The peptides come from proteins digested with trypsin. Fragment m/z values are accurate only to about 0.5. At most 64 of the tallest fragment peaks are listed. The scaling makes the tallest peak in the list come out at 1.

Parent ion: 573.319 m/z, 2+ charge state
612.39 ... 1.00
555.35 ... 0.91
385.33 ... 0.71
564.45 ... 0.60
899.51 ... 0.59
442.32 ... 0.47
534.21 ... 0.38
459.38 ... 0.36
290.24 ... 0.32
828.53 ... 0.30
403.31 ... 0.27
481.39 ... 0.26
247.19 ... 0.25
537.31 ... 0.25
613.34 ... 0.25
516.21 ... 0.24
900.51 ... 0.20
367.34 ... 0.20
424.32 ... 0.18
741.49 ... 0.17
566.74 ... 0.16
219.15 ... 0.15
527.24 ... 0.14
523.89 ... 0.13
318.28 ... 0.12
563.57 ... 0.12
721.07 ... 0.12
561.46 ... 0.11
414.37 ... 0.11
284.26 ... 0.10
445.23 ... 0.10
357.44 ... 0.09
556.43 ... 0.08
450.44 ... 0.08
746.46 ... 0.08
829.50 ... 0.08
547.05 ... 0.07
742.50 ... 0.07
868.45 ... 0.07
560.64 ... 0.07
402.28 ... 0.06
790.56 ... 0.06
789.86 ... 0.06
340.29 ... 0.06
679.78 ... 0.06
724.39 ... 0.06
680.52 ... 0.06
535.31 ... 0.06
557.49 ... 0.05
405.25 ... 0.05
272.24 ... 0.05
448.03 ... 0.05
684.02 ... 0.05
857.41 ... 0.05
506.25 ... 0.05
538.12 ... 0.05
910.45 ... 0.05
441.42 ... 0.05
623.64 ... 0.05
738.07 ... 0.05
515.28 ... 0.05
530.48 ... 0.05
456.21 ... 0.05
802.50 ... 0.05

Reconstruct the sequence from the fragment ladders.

The uncharged mass of the precursor at m/z 573.319 (2+) is 1144.623 Da.

y ions: C-terminus first, starting mass water plus a proton (19.018):
y? 402.28: +383.26 = a stretch that the mass alone does not identify
y? 515.28: +113.00 = L/I
y? 612.39: +97.11 = P
y? 741.49: +129.10 = E
y? 828.53: +87.04 = S
y? 899.51: +70.98 = A
Subtract the last y ion from the whole peptide (MH+): 246.12 = a gap that could be D + M, or F + V, or M(+15.99) + V

b series (read from the N-terminus; start 1.007, a proton):
b2 247.19: +246.18 = a gap that could be D + M, or F + V, or M(+15.99) + V
b3 318.28: +71.09 = A
b4 405.25: +86.97 = S
b5 534.21: +128.96 = E
b? 857.41: +323.20 = a gap that could be C(+57.02) + Y, or H + W
Subtract the last b ion from the whole peptide (MH+, less water): 270.21 = a gap that could be N + R

Across the two ladders, b 857.41 to the complement of y 402.28: 113.05 = L/I

Together the steps give [246.18]ASEPLL[270.21], with each open stretch written as its mass. Any L could be I.

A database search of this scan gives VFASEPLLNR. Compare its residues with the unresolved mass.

246.18: VF, 246.137 by calculation
270.21: NR, 270.144 by calculation
Calculated mass 1144.624 Da; observed 1144.623 Da.

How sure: 99%
Matched peaks: a2+ = 219.15, b2+ = 247.19, y2-NH3+ = 272.24, a3+ = 290.24, b3+ = 318.28, y3+ = 402.28, b4+ = 405.25, y8++ = 450.44, a5+ = 506.25, y4+ = 515.28, b5-H2O+ = 516.21, y9++ = 523.89, b5+ = 534.21, b5+ isotope = 535.31, precursor-H2O++ = 564.45, y5+ = 612.39, y6-NH3+ = 724.39, y6+ = 741.49, y6+ isotope = 742.50, y7+ = 828.53, b8+ = 857.41, y8+ = 899.51, y8+ isotope = 900.51